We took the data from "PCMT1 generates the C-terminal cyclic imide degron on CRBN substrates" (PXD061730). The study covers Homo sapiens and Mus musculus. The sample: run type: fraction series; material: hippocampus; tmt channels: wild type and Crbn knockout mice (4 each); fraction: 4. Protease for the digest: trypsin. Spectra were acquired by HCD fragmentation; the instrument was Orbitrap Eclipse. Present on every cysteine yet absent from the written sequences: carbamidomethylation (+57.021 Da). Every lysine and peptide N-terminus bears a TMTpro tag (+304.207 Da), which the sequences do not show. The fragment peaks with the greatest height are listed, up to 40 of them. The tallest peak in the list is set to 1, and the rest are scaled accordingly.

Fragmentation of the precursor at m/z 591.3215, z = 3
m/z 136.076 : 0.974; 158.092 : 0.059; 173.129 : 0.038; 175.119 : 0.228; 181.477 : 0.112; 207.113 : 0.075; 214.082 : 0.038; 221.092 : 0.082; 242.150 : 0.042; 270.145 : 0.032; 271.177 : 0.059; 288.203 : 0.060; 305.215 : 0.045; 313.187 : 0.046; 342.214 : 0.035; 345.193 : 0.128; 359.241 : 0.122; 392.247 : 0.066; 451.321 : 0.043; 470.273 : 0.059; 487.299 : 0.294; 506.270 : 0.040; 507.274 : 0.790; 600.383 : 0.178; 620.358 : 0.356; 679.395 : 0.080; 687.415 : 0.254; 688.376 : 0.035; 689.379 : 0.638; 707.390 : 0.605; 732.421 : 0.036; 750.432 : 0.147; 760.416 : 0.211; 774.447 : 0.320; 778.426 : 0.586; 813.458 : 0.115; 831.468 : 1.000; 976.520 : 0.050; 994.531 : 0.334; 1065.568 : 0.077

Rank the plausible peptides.
SDLSAYGSSIQALR
Chance of being right: 99%

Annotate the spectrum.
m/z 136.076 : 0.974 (Y immonium); 158.092 : 0.059 (y1-NH3); 173.129 : 0.038 (none); 175.119 : 0.228 (y1); 181.477 : 0.112 (none); 207.113 : 0.075 (none); 214.082 : 0.038 (none); 221.092 : 0.082 (int. YG); 242.150 : 0.042 (int. IQ); 270.145 : 0.032 (none); 271.177 : 0.059 (y2-NH3); 288.203 : 0.060 (y2); 305.215 : 0.045 (cleaved tag); 313.187 : 0.046 (int. IQA); 342.214 : 0.035 (y3-NH3); 345.193 : 0.128 (none); 359.241 : 0.122 (y3); 392.247 : 0.066 (b1); 451.321 : 0.043 (none); 470.273 : 0.059 (y4-NH3); 487.299 : 0.294 (y4); 506.270 : 0.040 (none); 507.274 : 0.790 (b2); 600.383 : 0.178 (y5); 620.358 : 0.356 (b3); 679.395 : 0.080 (a4); 687.415 : 0.254 (y6); 688.376 : 0.035 (none); 689.379 : 0.638 (b4-H2O); 707.390 : 0.605 (b4); 732.421 : 0.036 (none); 750.432 : 0.147 (a5); 760.416 : 0.211 (b5-H2O); 774.447 : 0.320 (y7); 778.426 : 0.586 (b5); 813.458 : 0.115 (y8-H2O); 831.468 : 1.000 (y8); 976.520 : 0.050 (y9-H2O); 994.531 : 0.334 (y9); 1065.568 : 0.077 (y10)

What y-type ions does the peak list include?
y1, y2, y3, y4, y5, y6, y7, y8, y9 and y10.

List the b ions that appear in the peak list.
b1, b2, b3, b4 and b5.

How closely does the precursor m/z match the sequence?
The calculated m/z equals 591.3218; accordingly, the error equals -0.6 ppm.